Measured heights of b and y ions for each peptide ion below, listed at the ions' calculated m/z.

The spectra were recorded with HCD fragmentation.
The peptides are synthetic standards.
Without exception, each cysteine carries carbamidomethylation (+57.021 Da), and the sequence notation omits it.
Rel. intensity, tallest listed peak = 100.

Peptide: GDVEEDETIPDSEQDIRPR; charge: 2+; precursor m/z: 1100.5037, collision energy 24
175.12=4% = y1
272.17=10% = y2
428.27=9% = y3
541.36=100% = y4
606.80=8% = y10++
663.34=5% = y11++
713.87=11% = y12++
774.28=5% = b7
778.39=88% = y13++
784.44=8% = y6
835.90=7% = y14++
875.33=9% = b8
900.42=16% = y15++
988.41=31% = b9
1000.52=64% = y8
1014.48=96% = y17++
1071.99=3% = y18++
1200.49=9% = b11
1212.60=28% = y10
1416.56=3% = b13
1659.65=12% = b15
1928.84=6% = b17

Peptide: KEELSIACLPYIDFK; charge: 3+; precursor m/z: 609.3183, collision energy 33
147.11=11% = y1
258.14=4% = b2
294.16=2% = b5++
294.18=20% = y2
386.22=9% = b7++
391.71=18% = y6++
409.21=16% = y3
500.27=3% = b4
522.29=14% = y4
587.30=19% = b5
620.33=4% = y10++
685.36=12% = y5
700.39=28% = b6
771.42=27% = b7
782.41=100% = y6
895.49=13% = y7
931.46=27% = b8
1044.54=6% = b9
1055.52=6% = y8

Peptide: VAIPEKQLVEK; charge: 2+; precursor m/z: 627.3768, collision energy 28
147.11=4% = y1
171.11=22% = b2
276.16=5% = y2
284.20=7% = b3
375.22=1% = y3
485.78=82% = y8++
488.31=2% = y4
542.32=20% = y9++
577.84=4% = y10++
616.37=3% = y5
744.46=6% = y6
766.45=1% = b7
873.50=6% = y7
879.53=2% = b8
970.56=100% = y8
978.60=3% = b9
1083.64=5% = y9
1107.64=2% = b10
1154.68=2% = y10

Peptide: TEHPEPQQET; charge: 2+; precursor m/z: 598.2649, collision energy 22
120.07=10% = y1
231.10=42% = b2
249.11=23% = y2
474.21=27% = b8++
538.74=100% = b9++
594.25=52% = b5
602.28=19% = y5
819.36=57% = b7
947.42=83% = b8
1076.46=17% = b9

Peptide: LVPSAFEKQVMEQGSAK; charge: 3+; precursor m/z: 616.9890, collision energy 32
147.11=6% = y1
213.16=22% = b2
218.15=6% = y2
305.18=4% = y3
362.20=9% = y4
375.68=1% = y7++
489.24=1% = y9++
490.26=7% = y5
553.29=5% = y10++
617.81=8% = y11++
619.30=16% = y6
691.34=14% = y12++
726.86=25% = y13++
750.35=29% = y7
770.38=50% = y14++
818.90=100% = y15++
849.41=24% = y8
977.47=14% = y9
1105.57=10% = y10
1234.61=5% = y11

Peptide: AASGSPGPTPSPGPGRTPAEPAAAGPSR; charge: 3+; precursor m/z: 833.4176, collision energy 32
143.08=11% = b2
175.12=3% = y1
230.11=7% = b3
287.14=5% = b4
315.17=1% = y7++
359.20=1% = y3
363.70=8% = y8++
374.17=18% = b5
416.23=4% = y4
428.22=1% = y9++
471.22=2% = b6
487.26=4% = y5
512.26=3% = y11++
528.24=4% = b7
558.30=3% = y6
629.34=3% = y7
640.84=1% = y13++
669.35=1% = y14++
717.88=6% = y15++
726.39=29% = y8
738.37=13% = b17++
746.39=5% = y16++
786.89=3% = b18++
794.91=44% = y17++
822.41=1% = b19++
838.43=9% = y18++
855.43=3% = y9
886.96=92% = y19++
910.43=1% = b11
926.47=1% = y10
937.48=7% = y20++
986.01=33% = y21++
1006.50=2% = b23++
1014.52=33% = y22++
1023.52=7% = y11
1063.04=100% = y23++
1106.56=5% = y24++
1124.57=2% = y12
1135.07=5% = y25++
1178.59=5% = y26++